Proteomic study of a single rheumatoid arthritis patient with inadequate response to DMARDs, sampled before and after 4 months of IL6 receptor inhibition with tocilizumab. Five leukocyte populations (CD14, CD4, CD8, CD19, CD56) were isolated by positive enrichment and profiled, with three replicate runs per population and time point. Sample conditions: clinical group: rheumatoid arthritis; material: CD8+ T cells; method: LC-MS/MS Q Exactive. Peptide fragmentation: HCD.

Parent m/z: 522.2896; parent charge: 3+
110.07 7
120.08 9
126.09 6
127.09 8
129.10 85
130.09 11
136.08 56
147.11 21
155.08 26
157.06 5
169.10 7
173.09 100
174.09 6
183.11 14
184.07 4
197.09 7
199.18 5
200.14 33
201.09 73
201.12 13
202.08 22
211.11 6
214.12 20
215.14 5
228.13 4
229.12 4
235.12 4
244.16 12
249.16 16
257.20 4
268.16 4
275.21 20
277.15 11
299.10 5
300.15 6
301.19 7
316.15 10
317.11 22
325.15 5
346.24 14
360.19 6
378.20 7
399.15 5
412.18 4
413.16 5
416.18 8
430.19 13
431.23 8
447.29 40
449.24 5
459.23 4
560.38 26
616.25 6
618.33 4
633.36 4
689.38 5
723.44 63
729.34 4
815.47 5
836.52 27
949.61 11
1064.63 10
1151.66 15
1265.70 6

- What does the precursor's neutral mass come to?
  A neutral mass of 1563.847 Da follows from (m/z − 1.00728) × 3.

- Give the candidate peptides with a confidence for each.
  1. AEVNSDLIYITAKK (confidence 0.99)

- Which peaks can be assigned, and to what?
  129.10 y(1)-H2O+, 130.09 y(1)-NH3+, 136.08 imm Y, 147.11 y(1)+, 173.09 a(2)+, 174.09 int NS-CO, 184.07 int NS-H2O, 200.14 int AK, 201.09 b(2)+, 201.12 int EV-CO, 202.08 int NS, 211.11 int EV-H2O, 214.12 int VN, 215.14 int IT, 229.12 int EV, 249.16 int IY-CO, 257.20 y(2)-H2O+, 275.21 y(2)+, 277.15 int IY, 299.10 int NSD-H2O, 300.15 b(3)+, 301.19 int TAK, 316.15 int SDL, 317.11 int NSD, 346.24 y(3)+, 360.19 int YIT-H2O, 378.20 int YIT, 416.18 int VNSD, 430.19 int EVNS, 447.29 y(4)+, 449.24 int YITA, 560.38 y(5)+, 616.25 b(6)+, 633.36 y(11)++, 723.44 y(6)+, 729.34 b(7)+, 836.52 y(7)+, 949.61 y(8)+, 1064.63 y(9)+, 1151.66 y(10)+, 1265.70 y(11)+

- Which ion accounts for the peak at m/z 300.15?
  The signal at m/z 300.15 corresponds to b(3)+, namely the first 3 residues (AEV), charge 1+.

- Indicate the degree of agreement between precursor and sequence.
  Calculated m/z: 522.2909; error: -2.5 ppm.

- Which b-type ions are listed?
  b2, b3, b6 and b7.

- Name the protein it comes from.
  Coagulation factor XIII A chain (F13A1, P00488), residues 434 to 447.